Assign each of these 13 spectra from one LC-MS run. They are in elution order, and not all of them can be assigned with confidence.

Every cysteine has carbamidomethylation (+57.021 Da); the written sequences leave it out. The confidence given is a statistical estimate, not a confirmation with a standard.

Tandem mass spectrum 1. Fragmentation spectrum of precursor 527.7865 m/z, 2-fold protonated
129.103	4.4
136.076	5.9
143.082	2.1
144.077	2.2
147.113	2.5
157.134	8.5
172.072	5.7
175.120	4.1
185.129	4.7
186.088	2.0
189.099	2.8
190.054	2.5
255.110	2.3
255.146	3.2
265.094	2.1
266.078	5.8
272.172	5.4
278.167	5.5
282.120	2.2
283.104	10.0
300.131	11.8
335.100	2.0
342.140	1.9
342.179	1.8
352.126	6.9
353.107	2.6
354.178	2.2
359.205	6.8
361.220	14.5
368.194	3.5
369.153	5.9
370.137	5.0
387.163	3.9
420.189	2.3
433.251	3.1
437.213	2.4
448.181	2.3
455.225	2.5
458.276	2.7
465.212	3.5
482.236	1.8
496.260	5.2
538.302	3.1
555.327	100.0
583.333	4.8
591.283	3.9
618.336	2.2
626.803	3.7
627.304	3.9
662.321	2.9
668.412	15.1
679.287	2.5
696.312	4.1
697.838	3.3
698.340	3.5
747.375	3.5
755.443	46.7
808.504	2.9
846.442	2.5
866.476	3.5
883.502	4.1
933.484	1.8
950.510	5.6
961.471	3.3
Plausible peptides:
- NGQSLPVSPR (very high, 99%)
Elemental formula: C44H75N15O15
Calculated mass: 1053.5567 Da
Labelled peaks: 144.08 is a2, 172.07 is b2, 175.12 is y1, 186.09 is int. GQ, 255.15 is y2-NH3, 272.17 is y2, 278.17 is y5 2+, 282.12 is b3-H2O, 283.10 is b3-NH3, 300.13 is b3, 342.18 is y3-NH3, 359.21 is y3, 369.15 is b4-H2O, 370.14 is b4-NH3, 387.16 is b4, 433.25 is y8-H2O 2+, 458.28 is y4, 482.24 is b5-H2O, 538.30 is y5-NH3, 555.33 is y5, 668.41 is y6, 755.44 is y7, 866.48 is y8-NH3, 883.50 is y8

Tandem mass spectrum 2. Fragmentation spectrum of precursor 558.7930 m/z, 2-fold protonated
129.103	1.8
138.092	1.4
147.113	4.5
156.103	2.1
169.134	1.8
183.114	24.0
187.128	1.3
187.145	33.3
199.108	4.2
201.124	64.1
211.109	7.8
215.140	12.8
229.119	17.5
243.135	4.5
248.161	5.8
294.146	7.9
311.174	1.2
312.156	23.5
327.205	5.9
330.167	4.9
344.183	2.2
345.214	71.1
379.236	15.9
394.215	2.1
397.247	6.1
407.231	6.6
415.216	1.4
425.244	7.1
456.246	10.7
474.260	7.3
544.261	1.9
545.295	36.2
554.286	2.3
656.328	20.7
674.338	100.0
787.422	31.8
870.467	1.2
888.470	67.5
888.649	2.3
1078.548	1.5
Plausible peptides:
- Q(deam)VTIEAEPTK (very high, 99%)
Elemental formula: C48H81N11O19
Calculated mass: 1115.5710 Da
Labelled peaks: 129.10 is y1-H2O, 147.11 is y1, 187.15 is int. TI-CO, 199.11 is int. PT, 201.12 is a2, 211.11 is b2-H2O, 215.14 is int. TI, 229.12 is b2, 243.14 is int. IE, 248.16 is y2, 312.16 is b3-H2O, 327.21 is y3-H2O, 330.17 is b3, 344.18 is int. TIE, 345.21 is y3, 394.22 is y7 2+, 425.24 is b4-H2O, 456.25 is y4-H2O, 474.26 is y4, 545.30 is y5, 554.29 is b5-H2O, 656.33 is y6-H2O, 674.34 is y6, 787.42 is y7, 870.47 is y8-H2O, 888.47 is y8

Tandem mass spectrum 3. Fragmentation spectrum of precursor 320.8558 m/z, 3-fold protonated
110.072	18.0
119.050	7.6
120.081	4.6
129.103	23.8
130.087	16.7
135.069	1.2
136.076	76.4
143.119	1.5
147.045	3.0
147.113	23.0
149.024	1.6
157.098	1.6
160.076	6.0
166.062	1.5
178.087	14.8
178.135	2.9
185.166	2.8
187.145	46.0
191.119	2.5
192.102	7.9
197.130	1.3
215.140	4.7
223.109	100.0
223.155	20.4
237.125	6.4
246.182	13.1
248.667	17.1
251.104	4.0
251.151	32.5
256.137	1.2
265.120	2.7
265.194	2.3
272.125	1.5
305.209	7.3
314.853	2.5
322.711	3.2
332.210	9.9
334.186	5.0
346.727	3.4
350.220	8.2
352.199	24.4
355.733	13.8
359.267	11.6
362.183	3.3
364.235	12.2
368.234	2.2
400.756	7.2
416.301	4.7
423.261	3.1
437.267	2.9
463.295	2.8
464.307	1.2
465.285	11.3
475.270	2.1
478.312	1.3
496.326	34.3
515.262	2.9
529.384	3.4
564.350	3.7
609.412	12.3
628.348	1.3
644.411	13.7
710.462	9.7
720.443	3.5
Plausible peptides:
- SYTLHIVK (very high, 99%)
Elemental formula: C45H73N11O12
Calculated mass: 959.5440 Da
Labelled peaks: 110.07 is imm H, 129.10 is y1-H2O, 130.09 is y1-NH3, 136.08 is imm Y, 147.11 is y1, 187.15 is int. TL-CO, 197.13 is int. TL-H2O, 215.14 is int. TL, 223.11 is a2, 223.16 is int. LH-CO, 237.13 is int. YT-CO, 246.18 is y2, 248.67 is y4 2+, 251.10 is b2, 251.15 is int. LH, 265.12 is int. YT, 305.21 is y5 2+, 314.85 is prec-H2O 3+, 346.73 is y6-H2O 2+, 350.22 is int. HIV, 352.20 is int. TLH, 355.73 is y6 2+, 359.27 is y3, 364.24 is int. LHI, 437.27 is y7 2+, 465.29 is int. TLHI, 496.33 is y4, 515.26 is int. YTLH, 609.41 is y5, 710.46 is y6

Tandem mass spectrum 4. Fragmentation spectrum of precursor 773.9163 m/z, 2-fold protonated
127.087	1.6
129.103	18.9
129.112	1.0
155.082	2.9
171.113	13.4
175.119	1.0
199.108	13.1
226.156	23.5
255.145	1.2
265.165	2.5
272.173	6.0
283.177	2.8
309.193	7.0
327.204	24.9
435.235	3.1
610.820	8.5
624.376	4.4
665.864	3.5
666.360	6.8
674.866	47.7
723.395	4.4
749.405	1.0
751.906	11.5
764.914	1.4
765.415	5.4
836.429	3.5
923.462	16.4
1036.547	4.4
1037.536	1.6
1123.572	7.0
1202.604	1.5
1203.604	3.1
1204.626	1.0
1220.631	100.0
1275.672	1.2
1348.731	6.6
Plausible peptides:
- TPKPSISSSNLYPR (very high, 99%)
Elemental formula: C68H111N19O22
Calculated mass: 1545.8151 Da
Labelled peaks: 171.11 is a2, 175.12 is y1, 199.11 is b2, 226.16 is int. PK, 255.15 is y2-NH3, 272.17 is y2, 309.19 is b3-H2O, 327.20 is b3, 435.24 is y3, 610.82 is y11 2+, 624.38 is b6, 665.86 is y12-H2O 2+, 666.36 is y12-NH3 2+, 674.87 is y12 2+, 723.40 is y13 2+, 764.91 is prec-H2O 2+, 836.43 is y7, 923.46 is y8, 1036.55 is y9, 1123.57 is y10, 1203.60 is y11-NH3, 1220.63 is y11, 1275.67 is b12, 1348.73 is y12

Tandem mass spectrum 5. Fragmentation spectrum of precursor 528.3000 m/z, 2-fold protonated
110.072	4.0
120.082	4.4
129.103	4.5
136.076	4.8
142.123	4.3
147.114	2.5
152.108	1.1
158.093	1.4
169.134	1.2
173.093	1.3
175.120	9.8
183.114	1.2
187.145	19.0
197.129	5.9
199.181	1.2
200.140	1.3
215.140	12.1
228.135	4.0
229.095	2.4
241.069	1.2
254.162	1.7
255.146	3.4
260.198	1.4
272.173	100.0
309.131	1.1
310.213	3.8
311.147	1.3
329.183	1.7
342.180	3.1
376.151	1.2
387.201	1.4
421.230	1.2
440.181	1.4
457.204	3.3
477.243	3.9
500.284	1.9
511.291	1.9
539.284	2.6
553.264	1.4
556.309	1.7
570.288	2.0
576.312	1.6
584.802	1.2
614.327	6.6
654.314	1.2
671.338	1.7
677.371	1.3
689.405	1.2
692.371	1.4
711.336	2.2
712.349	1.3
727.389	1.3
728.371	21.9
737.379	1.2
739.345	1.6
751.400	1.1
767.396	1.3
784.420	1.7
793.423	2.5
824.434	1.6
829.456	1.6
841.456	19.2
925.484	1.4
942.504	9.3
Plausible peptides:
- ITINNLN(deam)PR (very high, 99%)
Elemental formula: C45H78N14O15
Calculated mass: 1054.5771 Da
Labelled peaks: 158.09 is y1-NH3, 175.12 is y1, 187.15 is a2, 197.13 is b2-H2O, 200.14 is int. IN-CO, 215.14 is b2, 228.14 is int. IN, 229.10 is int. NN, 254.16 is y2-H2O, 255.15 is y2-NH3, 272.17 is y2, 310.21 is b3-H2O, 329.18 is int. TIN, 342.18 is int. INN, 387.20 is y3, 421.23 is y7 2+, 457.20 is int. NNLN(deam), 500.28 is y4, 539.28 is b5-NH3, 556.31 is b5, 614.33 is y5, 728.37 is y6, 767.40 is b7-NH3, 784.42 is b7, 824.43 is y7-NH3, 841.46 is y7, 925.48 is y8-NH3, 942.50 is y8

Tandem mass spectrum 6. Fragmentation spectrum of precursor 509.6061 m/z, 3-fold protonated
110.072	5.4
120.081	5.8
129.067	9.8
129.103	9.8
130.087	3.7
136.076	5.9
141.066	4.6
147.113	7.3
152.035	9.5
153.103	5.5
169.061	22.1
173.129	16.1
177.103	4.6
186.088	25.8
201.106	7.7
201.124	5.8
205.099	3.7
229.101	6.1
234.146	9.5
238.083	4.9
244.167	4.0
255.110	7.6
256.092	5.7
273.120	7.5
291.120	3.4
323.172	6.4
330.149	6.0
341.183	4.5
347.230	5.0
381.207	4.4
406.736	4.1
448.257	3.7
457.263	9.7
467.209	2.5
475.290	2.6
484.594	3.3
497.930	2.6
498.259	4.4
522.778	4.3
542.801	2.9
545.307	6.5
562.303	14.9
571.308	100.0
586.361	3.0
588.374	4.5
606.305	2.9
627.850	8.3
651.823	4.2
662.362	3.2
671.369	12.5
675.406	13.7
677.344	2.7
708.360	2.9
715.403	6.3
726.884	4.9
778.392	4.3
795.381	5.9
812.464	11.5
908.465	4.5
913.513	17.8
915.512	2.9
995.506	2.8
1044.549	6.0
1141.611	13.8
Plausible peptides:
- GQSLPMTHSLQLSK (very high, 99%)
Elemental formula: C65H111N19O21S
Calculated mass: 1525.7923 Da
Labelled peaks: 110.07 is imm H, 129.10 is y1-H2O, 130.09 is y1-NH3, 147.11 is y1, 169.06 is b2-NH3, 173.13 is int. SL-CO, 186.09 is b2, 201.11 is int. PM-CO, 201.12 is int. SL, 229.10 is int. PM, 234.15 is y2, 255.11 is b3-H2O, 256.09 is b3-NH3, 273.12 is b3, 330.15 is int. PMT, 347.23 is y3, 406.74 is y7 2+, 448.26 is y8-H2O 2+, 457.26 is y8 2+, 467.21 is int. PMTH, 475.29 is y4, 522.78 is y9 2+, 562.30 is y10-H2O 2+, 571.31 is y10 2+, 588.37 is y5, 627.85 is y11 2+, 662.36 is y12-H2O 2+, 671.37 is y12 2+, 675.41 is y6, 726.88 is y13-NH3 2+, 812.46 is y7, 913.51 is y8, 1044.55 is y9, 1141.61 is y10

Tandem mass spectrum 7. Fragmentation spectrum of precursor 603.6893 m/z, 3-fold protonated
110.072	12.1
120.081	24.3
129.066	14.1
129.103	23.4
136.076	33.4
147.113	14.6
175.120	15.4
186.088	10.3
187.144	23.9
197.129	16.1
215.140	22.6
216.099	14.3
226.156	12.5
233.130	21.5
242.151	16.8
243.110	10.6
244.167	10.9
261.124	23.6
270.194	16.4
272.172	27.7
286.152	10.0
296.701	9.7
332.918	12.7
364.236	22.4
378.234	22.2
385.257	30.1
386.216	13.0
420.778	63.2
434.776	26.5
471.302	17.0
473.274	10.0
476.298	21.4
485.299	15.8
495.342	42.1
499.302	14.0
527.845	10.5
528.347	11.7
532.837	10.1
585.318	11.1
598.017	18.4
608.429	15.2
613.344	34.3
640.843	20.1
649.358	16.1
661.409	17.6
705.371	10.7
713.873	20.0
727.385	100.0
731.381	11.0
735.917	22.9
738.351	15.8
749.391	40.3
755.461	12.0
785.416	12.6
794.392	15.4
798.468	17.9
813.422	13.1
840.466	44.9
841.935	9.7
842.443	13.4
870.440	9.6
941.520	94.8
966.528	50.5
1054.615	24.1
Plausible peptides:
- (carb)-KLPIPYITINNLNPR (very high, 99%)
Elemental formula: C83H137N23O22
Calculated mass: 1808.0309 Da
Labelled peaks: 136.08 is imm Y, 175.12 is y1, 272.17 is y2, 364.24 is b3-H2O, 378.23 is b6 2+, 386.22 is y3, 434.78 is b7 2+, 485.30 is b8 2+, 499.30 is y4, 532.84 is b9-H2O 2+, 598.02 is prec-NH3 3+, 613.34 is y5, 649.36 is y11-NH3 2+, 727.39 is y6, 840.47 is y7, 941.52 is y8, 1054.62 is y9

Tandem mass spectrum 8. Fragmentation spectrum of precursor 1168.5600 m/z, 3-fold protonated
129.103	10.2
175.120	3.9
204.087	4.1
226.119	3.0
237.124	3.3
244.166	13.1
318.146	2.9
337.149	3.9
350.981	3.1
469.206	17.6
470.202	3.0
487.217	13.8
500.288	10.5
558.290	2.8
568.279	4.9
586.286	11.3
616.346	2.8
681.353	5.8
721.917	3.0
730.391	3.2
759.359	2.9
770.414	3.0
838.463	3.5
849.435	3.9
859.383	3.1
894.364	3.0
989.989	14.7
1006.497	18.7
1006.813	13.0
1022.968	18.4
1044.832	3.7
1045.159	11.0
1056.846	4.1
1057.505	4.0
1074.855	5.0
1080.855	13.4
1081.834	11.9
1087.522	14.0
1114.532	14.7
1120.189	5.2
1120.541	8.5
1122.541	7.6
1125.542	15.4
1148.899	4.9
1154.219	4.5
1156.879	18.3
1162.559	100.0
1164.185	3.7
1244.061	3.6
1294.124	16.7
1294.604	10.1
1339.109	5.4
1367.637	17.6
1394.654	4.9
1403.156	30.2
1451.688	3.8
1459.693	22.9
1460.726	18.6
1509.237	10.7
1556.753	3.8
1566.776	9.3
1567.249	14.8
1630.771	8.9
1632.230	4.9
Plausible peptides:
- ENKDVLAFTCEPKSENYTYIWWLN(deam)GQSLP (low, 45%)
- ENKDVLAFTCEPKSEN(deam)YTYIWWLNGQSLP (very low, 5%)
- something else (low, 50%)
The doubt is over which residue is modified.
Labelled peaks under the best match: 469.21 is b4-H2O, 487.22 is b4, 558.29 is a5, 568.28 is b5-H2O, 586.29 is b5, 681.35 is b6-H2O, 770.41 is b7, 1044.83 is y26 3+, 1045.16 is y26 3+ M+1, 1125.54 is y28 3+, 1162.56 is prec-H2O 3+, 1367.64 is y22 2+, 1394.65 is y23-NH3 2+, 1403.16 is y23 2+, 1459.69 is y24 2+, 1460.73 is y12-H2O, 1509.24 is y25 2+

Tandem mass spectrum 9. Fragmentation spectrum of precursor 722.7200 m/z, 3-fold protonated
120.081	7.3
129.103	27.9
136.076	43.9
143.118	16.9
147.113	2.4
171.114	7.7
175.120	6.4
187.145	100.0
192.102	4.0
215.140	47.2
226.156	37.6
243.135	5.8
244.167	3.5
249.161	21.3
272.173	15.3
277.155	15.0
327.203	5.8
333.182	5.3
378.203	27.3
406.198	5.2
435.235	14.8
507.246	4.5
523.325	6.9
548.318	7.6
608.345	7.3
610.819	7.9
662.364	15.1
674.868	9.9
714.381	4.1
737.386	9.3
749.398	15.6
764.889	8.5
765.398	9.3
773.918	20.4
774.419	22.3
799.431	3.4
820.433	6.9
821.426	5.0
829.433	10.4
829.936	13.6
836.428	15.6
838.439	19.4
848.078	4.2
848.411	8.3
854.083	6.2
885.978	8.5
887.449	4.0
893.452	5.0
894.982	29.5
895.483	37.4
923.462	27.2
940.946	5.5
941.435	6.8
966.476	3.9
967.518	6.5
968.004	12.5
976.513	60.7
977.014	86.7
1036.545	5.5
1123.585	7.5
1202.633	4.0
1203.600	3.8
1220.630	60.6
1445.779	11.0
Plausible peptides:
- TLYLETPKPSISSSNLYPR (very high, 99%)
Elemental formula: C98H156N24O31
Calculated mass: 2165.1368 Da
Labelled peaks: 136.08 is imm Y, 175.12 is y1, 187.15 is a2, 215.14 is b2, 226.16 is int. PK, 243.14 is int. LE, 249.16 is int. LY-CO, 272.17 is y2, 277.16 is int. LY, 327.20 is int. TPK, 378.20 is b3, 406.20 is int. YLE, 435.24 is y3, 507.25 is int. YLET, 523.33 is int. PKPSI, 548.32 is y4, 610.82 is y11 2+, 662.36 is y5, 674.87 is y12 2+, 714.38 is y13-H2O 2+, 749.40 is y6, 765.40 is y14-NH3 2+, 773.92 is y14 2+, 774.42 is y14 2+ M+1, 829.43 is y15-H2O 2+, 829.94 is y15-H2O 2+ M+1, 836.43 is y7, 838.44 is y15 2+, 885.98 is y16-H2O 2+, 894.98 is y16 2+, 895.48 is y16 2+ M+1, 923.46 is y8, 968.00 is y17-NH3 2+, 976.51 is y17 2+, 977.01 is y17 2+ M+1, 1036.55 is y9, 1123.59 is y10, 1203.60 is y11-NH3, 1220.63 is y11, 1445.78 is y13

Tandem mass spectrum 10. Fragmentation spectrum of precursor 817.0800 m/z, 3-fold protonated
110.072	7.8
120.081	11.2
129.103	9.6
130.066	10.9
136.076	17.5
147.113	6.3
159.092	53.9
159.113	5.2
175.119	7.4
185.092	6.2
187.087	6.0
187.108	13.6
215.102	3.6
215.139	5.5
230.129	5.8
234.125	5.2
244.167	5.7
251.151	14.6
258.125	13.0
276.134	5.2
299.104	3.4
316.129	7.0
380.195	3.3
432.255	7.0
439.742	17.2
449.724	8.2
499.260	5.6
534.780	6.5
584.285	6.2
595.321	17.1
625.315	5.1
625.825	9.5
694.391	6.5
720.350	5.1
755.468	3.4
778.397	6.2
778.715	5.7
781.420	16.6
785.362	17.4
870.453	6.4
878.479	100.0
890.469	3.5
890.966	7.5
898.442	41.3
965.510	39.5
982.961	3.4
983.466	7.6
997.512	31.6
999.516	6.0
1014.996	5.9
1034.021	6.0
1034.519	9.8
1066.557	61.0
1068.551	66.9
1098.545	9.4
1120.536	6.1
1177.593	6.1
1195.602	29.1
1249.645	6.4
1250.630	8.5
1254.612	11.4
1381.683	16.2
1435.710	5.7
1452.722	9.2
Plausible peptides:
- LFHDASNLVAWETSPSVYSGIR (high, 95%)
Elemental formula: C111H165N29O34
Calculated mass: 2448.2074 Da
Labelled peaks: 110.07 is imm H, 120.08 is imm F, 136.08 is imm Y, 159.09 is imm W, 159.11 is int. SV-CO, 175.12 is y1, 185.09 is int. SP, 187.11 is int. SV, 230.13 is int. AW-CO, 258.13 is int. AW, 316.13 is int. WE, 432.26 is y4, 439.74 is y8 2+, 449.72 is b8 2+, 499.26 is b9 2+, 534.78 is b10 2+, 584.29 is b5, 595.32 is y5, 694.39 is y6, 781.42 is y7, 785.36 is b7, 870.45 is a8, 878.48 is y8, 898.44 is b8, 965.51 is y9, 997.51 is b9, 1066.56 is y10, 1068.55 is b10, 1177.59 is y11-H2O, 1195.60 is y11, 1381.68 is y12, 1435.71 is y13-NH3, 1452.72 is y13

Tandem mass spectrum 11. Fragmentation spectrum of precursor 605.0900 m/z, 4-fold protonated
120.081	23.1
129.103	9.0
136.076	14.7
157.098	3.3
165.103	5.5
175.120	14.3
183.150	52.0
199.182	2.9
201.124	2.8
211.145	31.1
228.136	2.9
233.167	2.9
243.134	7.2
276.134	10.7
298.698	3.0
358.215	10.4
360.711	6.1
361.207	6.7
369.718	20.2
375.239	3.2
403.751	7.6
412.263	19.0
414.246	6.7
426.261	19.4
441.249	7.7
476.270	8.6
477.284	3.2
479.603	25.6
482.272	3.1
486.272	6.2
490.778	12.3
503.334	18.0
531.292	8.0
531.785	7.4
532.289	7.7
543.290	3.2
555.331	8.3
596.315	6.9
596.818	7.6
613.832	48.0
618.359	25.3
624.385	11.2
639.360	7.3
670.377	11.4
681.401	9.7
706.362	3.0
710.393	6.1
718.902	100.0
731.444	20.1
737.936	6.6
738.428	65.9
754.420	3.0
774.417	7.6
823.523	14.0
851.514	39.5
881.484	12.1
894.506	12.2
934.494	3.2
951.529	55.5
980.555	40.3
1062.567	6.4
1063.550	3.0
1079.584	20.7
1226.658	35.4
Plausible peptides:
- VGTRPINLEPIFQGYIDSLKR at M+1 (high, 90%)
Elemental formula: C110H178N30O31
Calculated mass: 2415.3274 Da
Labelled peaks: 120.08 is imm F, 129.10 is a2, 136.08 is imm Y, 157.10 is b2, 175.12 is y1, 183.15 is int. PI-CO, 201.12 is int. SL, 211.15 is int. PI, 228.14 is int. IN, 243.13 is int. LE, 276.13 is int. FQ, 358.22 is int. PIF, 360.71 is b7-H2O 2+, 361.21 is b7-NH3 2+, 369.72 is b7 2+, 414.25 is b4, 426.26 is b8 2+, 476.27 is y8 2+, 479.60 is y12 3+, 482.27 is b9-NH3 2+, 486.27 is int. PIFQ, 490.78 is b9 2+, 503.33 is y4, 531.29 is y9-H2O 2+, 531.79 is y9-NH3 2+, 532.29 is y9-NH3 2+ M+1, 613.83 is y10 2+, 618.36 is y5, 624.39 is b6, 670.38 is y11 2+, 706.36 is int. PIFQGY, 710.39 is y12-NH3 2+, 718.90 is y12 2+, 731.44 is y6, 738.43 is b7, 774.42 is y13-H2O 2+, 823.52 is a8, 851.51 is b8, 894.51 is y7, 934.49 is y8-NH3, 951.53 is y8, 980.56 is b9, 1062.57 is y9-NH3, 1079.58 is y9, 1226.66 is y10

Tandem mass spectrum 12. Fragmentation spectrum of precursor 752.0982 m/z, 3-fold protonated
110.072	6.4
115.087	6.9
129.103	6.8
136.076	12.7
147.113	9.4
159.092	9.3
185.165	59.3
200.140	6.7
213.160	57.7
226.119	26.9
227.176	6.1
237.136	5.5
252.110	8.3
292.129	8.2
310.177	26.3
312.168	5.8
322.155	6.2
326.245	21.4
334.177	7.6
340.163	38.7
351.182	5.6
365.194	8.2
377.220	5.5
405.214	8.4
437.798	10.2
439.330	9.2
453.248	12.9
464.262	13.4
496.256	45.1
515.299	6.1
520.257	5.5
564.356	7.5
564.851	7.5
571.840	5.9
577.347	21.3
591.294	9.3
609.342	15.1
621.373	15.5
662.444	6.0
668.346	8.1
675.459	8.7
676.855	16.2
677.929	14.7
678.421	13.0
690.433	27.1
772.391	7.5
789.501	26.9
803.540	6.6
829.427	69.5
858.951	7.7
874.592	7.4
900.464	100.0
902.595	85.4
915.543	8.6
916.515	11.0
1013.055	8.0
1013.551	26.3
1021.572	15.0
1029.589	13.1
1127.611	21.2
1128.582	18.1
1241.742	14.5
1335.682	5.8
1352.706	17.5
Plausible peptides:
- VLLLVHNLPQNLAGYIWYK (very high, 99%)
Elemental formula: C110H168N26O25
Calculated mass: 2253.2674 Da
Labelled peaks: 110.07 is imm H, 129.10 is y1-H2O, 136.08 is imm Y, 147.11 is y1, 159.09 is imm W, 185.17 is a2, 213.16 is b2, 226.12 is int. PQ, 227.18 is int. LL, 237.14 is int. VH, 252.11 is int. HN, 292.13 is int. AGY, 310.18 is y2, 326.25 is b3, 334.18 is int. GYI, 340.16 is int. PQN, 351.18 is int. VHN, 365.19 is int. HNL, 405.21 is int. LAGY, 439.33 is b4, 453.25 is int. NLPQ, 464.26 is int. LVHN, 496.26 is y3, 520.26 is int. GYIW, 564.36 is b10 2+, 609.34 is y4, 621.37 is b11 2+, 668.35 is y11-NH3 2+, 675.46 is b6, 676.86 is y11 2+, 789.50 is b7, 829.43 is y6, 858.95 is y14 2+, 900.46 is y7, 1013.06 is y17-NH3 2+, 1013.55 is y8, 1021.57 is y17 2+, 1241.74 is b11, 1335.68 is y11-NH3, 1352.71 is y11

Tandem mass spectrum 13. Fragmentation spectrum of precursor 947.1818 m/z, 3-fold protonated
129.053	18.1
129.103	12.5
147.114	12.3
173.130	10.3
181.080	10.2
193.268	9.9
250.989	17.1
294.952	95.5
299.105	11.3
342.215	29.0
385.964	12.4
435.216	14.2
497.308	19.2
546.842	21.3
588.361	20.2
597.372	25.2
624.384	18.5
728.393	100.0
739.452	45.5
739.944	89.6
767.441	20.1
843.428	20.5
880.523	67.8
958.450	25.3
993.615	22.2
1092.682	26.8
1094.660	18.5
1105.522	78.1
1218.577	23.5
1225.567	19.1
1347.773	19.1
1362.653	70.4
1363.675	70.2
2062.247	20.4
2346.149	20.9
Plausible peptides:
- KAAAPGTAVLLVTANVGSLFDDPENLQK (high, 90%)
Elemental formula: C126H207N33O41
Calculated mass: 2838.5127 Da
Labelled peaks: 129.10 is y1-H2O, 147.11 is y1, 342.22 is b4, 497.31 is b11 2+, 546.84 is b12 2+, 588.36 is b13-H2O 2+, 597.37 is b13 2+, 728.39 is y6, 739.45 is b16 2+, 767.44 is b9, 843.43 is y7, 880.52 is b10, 958.45 is y8, 993.62 is b11, 1092.68 is b12, 1105.52 is y9, 1218.58 is y10, 1362.65 is y12

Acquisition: Source organism: Homo sapiens. Fragmentation was done with HCD.